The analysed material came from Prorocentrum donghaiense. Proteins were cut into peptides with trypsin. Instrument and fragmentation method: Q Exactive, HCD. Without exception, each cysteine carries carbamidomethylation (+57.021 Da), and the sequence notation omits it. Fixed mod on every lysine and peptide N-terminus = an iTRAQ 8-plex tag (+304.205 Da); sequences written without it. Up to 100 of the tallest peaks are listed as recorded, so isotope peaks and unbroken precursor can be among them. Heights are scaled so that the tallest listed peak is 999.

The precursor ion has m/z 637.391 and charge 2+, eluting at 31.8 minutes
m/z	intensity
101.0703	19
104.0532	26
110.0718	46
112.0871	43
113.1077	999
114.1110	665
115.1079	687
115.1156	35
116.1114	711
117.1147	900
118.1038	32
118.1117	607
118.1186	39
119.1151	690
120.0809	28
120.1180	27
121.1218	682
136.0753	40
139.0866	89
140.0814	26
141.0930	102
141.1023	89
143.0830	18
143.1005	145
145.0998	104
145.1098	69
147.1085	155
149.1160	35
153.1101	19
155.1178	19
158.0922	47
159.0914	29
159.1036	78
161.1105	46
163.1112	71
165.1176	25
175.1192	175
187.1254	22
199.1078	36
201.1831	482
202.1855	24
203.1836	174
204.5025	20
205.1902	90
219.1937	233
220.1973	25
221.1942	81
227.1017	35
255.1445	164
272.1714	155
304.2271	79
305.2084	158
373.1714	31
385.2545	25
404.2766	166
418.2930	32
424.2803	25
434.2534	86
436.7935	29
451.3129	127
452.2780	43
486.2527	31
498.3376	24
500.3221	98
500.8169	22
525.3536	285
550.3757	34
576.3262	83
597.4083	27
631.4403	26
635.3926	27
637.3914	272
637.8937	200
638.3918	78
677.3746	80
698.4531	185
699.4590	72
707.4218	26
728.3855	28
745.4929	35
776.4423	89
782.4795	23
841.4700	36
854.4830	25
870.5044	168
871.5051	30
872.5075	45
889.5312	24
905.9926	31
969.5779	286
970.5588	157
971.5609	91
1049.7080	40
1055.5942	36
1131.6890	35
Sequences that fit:
  VGDTVIIPR - almost certain, 99%
Mods: only the fixed ones | Chemical formula: C50[13C]7H100N15[15N]O16 | Monoisotopic mass: 1272.7708 Da | Cleavages seen: 7 of 8 | Order not shown by the fragments: G2-D3
Interpreted peaks:
imm(R-NH3)	112.09
reporter	113.11
reporter	114.11
reporter	115.11
reporter	115.12
reporter	116.11
reporter	117.11
reporter	118.10
reporter	118.11
reporter	118.12
reporter	119.12
reporter	120.12
reporter	121.12
y1-NH3	158.09
y1	175.12
y2-NH3	255.14
y2	272.17
internal-GDTV	373.17
y3	385.25
b1	404.28
y4	498.34
b3	576.33
y5	597.41
precursor(2+)	637.39
precursor(2+) 13C	637.89
precursor(2+) 13C2	638.39
b4	677.37
y6	698.45
y6 13C	699.46
b5	776.44
y8	870.50
y8 13C	871.51
b6	889.53